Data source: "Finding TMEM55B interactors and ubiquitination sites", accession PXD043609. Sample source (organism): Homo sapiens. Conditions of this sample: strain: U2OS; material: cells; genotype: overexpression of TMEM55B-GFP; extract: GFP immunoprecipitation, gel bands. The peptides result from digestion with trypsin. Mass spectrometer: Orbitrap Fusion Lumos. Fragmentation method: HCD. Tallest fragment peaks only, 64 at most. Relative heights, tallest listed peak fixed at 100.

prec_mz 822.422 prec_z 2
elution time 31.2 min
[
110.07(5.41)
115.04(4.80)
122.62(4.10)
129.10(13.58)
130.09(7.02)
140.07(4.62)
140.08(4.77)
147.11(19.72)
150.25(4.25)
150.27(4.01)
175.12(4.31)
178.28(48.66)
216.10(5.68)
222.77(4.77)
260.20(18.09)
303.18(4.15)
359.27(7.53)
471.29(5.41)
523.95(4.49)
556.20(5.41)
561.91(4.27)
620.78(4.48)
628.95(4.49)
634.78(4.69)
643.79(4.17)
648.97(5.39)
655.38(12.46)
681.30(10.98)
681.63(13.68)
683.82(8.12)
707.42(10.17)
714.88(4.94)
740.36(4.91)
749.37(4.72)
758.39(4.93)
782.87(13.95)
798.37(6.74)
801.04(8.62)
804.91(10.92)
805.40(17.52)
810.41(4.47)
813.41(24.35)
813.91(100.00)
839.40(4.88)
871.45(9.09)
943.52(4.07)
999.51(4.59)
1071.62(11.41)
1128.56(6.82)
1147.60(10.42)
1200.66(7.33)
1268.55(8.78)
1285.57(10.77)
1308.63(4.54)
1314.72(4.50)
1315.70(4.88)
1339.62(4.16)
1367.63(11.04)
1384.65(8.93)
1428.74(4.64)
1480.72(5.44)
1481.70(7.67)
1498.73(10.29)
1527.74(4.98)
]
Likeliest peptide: QSNNEANLREEVLK, probability 99%
Modified residues: none
Elemental formula: C67H114N22O26
Calculated monoisotopic mass: 1642.8275 Da
Explained intensity: 48%
Cleavages seen: 7 of 13
Organism: Homo sapiens
Observed mass: 1642.829 Da
Order not shown by the fragments: A6-E11
Peak assignments: y1-H2O = 129.10 | y1-NH3 = 130.09 | y1 = 147.11 | b2 = 216.10 | y2 = 260.20 | y3 = 359.27 | b5-NH3 = 556.20 | b11-NH3^2 = 634.78 | b12-H2O^2 = 683.82 | y12^2 = 714.88 | b13-H2O^2 = 740.36 | b13^2 = 749.37 | y13^2 = 758.39 | precursor-H2O^2 = 813.41 | precursor-NH3^2 = 813.91 | y9 = 1071.62 | y10 = 1200.66 | b11-NH3 = 1268.55 | b11 = 1285.57 | b12-NH3 = 1367.63 | b12 = 1384.65 | y12 = 1428.74